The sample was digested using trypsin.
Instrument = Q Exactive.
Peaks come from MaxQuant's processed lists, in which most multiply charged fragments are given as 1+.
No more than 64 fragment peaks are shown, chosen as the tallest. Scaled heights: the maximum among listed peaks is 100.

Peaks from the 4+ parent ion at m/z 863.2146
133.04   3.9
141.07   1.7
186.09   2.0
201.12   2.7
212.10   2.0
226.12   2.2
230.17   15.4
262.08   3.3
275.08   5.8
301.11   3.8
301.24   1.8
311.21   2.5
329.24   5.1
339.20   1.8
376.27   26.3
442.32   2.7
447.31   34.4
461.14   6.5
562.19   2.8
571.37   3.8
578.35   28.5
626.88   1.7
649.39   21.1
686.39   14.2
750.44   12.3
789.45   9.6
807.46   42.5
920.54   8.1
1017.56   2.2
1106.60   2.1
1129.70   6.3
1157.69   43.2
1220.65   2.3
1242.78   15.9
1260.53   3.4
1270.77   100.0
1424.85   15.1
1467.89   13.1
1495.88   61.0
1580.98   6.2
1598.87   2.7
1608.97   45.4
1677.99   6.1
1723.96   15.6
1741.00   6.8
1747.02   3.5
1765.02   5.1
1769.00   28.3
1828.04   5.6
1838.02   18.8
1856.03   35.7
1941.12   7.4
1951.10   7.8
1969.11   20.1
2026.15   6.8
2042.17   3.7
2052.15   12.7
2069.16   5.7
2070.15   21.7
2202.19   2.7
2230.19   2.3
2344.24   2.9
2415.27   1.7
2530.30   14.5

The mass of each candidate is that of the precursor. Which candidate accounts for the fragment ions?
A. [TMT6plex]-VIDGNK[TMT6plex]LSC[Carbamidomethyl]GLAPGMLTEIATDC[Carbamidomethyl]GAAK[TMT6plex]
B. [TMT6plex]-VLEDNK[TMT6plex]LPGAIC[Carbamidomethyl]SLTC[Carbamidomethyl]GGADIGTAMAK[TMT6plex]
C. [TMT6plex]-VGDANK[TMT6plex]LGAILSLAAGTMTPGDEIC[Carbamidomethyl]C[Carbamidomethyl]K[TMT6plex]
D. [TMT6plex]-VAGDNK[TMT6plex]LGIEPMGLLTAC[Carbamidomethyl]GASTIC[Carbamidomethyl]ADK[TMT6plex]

Selected: B, [TMT6plex]-VLEDNK[TMT6plex]LPGAIC[Carbamidomethyl]SLTC[Carbamidomethyl]GGADIGTAMAK[TMT6plex].

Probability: 99%
Fragment annotation: [(1270.77, "b7"), (1495.88, "b10"), (1608.97, "b11"), (1157.69, "b6"), (807.46, "y6"), (1856.03, "b13"), (447.31, "y2"), (578.35, "y3"), (1769.00, "b12"), (376.27, "y1"), (2070.15, "b15"), (649.39, "y4"), (1969.11, "b14"), (1838.02, "b13-18"), (1242.78, "a7"), (230.17, "whole tag"), (1424.85, "b9"), (2530.30, "b20"), (686.39, "b4"), (1467.89, "a10"), (2052.15, "b15-18"), (750.44, "y5"), (789.45, "y6-18"), (920.54, "y7"), (1951.10, "b14-18"), (1941.12, "a14"), (1741.00, "a12"), (1129.70, "a6"), (1580.98, "a11"), (275.08, "C[Carbamidomethyl]GG internal"), (1828.04, "a13"), (329.24, "b1"), (133.04, "imm. C(cam)"), (301.11, "GGAD internal"), (571.37, "b3"), (2042.17, "a15"), (262.08, "TC[Carbamidomethyl] internal"), (2344.24, "b18"), (2202.19, "a16"), (201.12, "SL internal"), (442.32, "b2"), (2230.19, "b16"), (1220.65, "y11"), (226.12, "PGA internal"), (1017.56, "y8-18"), (1106.60, "y9"), (186.09, "GGA internal"), (301.24, "a1"), (339.20, "LPGA internal"), (626.88, "b7-18^2"), (2415.27, "b19")]